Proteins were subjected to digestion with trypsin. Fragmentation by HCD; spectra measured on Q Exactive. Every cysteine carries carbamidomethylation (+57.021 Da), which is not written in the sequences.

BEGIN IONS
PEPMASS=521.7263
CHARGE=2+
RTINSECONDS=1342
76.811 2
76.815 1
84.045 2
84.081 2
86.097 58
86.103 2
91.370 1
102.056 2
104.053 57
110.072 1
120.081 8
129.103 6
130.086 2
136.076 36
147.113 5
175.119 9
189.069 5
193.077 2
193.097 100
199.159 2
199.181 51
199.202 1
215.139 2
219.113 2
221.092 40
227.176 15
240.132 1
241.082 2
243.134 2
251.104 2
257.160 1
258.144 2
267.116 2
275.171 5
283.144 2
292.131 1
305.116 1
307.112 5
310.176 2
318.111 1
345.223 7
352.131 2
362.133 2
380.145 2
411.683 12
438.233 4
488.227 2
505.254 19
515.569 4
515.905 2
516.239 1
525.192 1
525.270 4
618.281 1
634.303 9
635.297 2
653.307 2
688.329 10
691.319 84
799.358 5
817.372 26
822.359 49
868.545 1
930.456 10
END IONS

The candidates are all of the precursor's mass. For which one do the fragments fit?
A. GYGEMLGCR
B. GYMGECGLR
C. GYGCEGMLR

GYMGECGLR (B).

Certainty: 99%
Fragment matches:
84.045: Imm-E-H2O
86.097: Imm-L/I
102.056: Imm-E
104.053: Imm-M
136.076: Imm-Y
175.119: y1
189.069: MG internal
193.097: a2
221.092: b2
318.111: MGE internal
345.223: y3
352.131: b3
411.683: y7^2
488.227: y4-NH3
505.254: y4
634.303: y5
691.319: y6
822.359: y7
Another precursor seems to contribute: IIEYSYQK [z=2] - y1 147.113, b2 227.176, y2 275.171, y3 438.233, y4 525.270, y5 688.329, y6 817.372, y7 930.456